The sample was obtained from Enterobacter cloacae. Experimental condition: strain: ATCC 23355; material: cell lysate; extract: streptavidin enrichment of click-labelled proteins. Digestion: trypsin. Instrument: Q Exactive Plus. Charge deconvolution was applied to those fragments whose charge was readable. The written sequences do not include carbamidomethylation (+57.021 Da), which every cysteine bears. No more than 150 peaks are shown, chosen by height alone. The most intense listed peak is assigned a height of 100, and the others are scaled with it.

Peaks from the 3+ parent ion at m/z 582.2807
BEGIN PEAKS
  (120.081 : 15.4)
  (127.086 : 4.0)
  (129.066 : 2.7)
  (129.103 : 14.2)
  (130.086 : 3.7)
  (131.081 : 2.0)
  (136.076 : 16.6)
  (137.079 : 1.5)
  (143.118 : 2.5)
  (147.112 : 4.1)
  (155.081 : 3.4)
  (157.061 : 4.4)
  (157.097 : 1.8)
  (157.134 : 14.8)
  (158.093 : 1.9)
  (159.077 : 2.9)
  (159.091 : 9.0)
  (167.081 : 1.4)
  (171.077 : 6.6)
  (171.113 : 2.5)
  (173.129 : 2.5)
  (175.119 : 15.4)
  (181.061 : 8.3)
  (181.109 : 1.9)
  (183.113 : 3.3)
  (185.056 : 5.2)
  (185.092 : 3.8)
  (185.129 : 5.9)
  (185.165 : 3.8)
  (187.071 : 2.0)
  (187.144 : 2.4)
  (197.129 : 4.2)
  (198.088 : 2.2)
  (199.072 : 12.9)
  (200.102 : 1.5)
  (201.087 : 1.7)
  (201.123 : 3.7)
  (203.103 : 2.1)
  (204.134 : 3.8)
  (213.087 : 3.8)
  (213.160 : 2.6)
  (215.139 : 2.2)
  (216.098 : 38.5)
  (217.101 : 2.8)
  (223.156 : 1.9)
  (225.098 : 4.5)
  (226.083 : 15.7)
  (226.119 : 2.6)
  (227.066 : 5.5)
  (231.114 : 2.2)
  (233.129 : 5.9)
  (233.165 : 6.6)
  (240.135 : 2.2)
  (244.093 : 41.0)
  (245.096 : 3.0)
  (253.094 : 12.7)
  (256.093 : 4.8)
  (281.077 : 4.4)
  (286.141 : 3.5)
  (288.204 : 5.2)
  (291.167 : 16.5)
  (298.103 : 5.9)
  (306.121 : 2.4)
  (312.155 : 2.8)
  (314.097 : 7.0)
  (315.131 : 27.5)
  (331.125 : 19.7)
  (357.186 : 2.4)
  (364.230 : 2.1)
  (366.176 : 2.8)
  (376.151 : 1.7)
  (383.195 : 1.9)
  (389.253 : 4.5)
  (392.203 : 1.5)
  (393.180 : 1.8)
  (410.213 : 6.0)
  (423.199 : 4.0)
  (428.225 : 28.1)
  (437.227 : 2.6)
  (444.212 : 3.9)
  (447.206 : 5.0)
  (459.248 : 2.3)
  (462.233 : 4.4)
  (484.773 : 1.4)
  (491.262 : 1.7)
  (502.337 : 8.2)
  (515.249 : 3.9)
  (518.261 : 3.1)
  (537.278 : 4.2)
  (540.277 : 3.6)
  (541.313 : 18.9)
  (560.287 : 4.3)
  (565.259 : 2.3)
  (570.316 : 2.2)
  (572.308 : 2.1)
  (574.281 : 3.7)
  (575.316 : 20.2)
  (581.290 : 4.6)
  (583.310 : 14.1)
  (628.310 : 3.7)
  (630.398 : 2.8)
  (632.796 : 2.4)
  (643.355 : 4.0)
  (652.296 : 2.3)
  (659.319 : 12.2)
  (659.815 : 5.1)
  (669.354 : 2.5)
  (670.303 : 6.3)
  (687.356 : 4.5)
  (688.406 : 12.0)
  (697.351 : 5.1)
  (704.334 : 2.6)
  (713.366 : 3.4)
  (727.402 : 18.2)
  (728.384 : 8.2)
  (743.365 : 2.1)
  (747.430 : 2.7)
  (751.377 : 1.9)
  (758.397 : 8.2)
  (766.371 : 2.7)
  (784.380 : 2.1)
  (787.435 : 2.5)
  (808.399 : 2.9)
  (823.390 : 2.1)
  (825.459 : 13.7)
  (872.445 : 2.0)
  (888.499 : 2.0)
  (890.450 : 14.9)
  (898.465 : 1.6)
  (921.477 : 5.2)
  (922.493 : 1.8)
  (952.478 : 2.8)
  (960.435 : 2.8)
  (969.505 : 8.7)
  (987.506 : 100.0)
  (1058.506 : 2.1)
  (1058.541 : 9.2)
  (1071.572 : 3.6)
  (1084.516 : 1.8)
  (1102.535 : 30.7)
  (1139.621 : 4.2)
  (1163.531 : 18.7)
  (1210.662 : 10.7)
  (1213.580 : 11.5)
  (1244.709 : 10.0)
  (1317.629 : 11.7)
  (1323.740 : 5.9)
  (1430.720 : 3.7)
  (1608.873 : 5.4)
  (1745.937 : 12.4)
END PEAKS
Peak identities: 147.112: y1 +K, 204.134: y2 +G, 291.167: y3 +S, 428.225: y4 +H, 541.313: y5 +L, 727.402: y6 +W, 890.450: y7 +Y, 987.506: y8 +P, 1102.535: y9 +D, 659.319: y11²⁺ +SQ, 1430.720: y12 +I, 751.377: y13²⁺ +A, 244.093: b2 +NE, 315.131: b3 +A, 515.249: b5 +IS, 1317.629: b11, 129.103: y1-H2O, 130.086: y1-NH3, 410.213: y4-H2O, 872.445: y7-H2O, 969.505: y8-H2O, 1084.516: y9-H2O, 1213.580: y10-NH3, 226.083: b2-H2O, 227.066: b2-NH3, 298.103: b3-NH3, 216.098: a2, 157.134: int. AI-CO, 173.129: int. IS-CO, 183.113: int. IS-H2O, 185.092: int. DP-CO, 185.129: int. AI, 201.087: int. EA, 201.123: int. IS, 213.087: int. DP, 225.098: int. HS, 331.125: int. SQD, 376.151: int. DPY, 444.212: int. ISQD, 447.206: int. PYW, 560.287: int. PYWL, 697.351: int. PYWLH, 784.380: int. PYWLHS, 136.076: Y immonium, 159.091: W immonium, 137.079: Y immonium M+1, 217.101: a2 M+1, 245.096: b2 M+1, 659.815: y11²⁺ M+1
Likeliest peptide: NEAISQDPYWLHSGK
Posterior probability: 99%
Modifications: none | Chemical formula: C78H113N21O25 | Monoisotopic mass: 1743.8216 Da | Intensity explained: 55% | Neutral mass: 1743.820 Da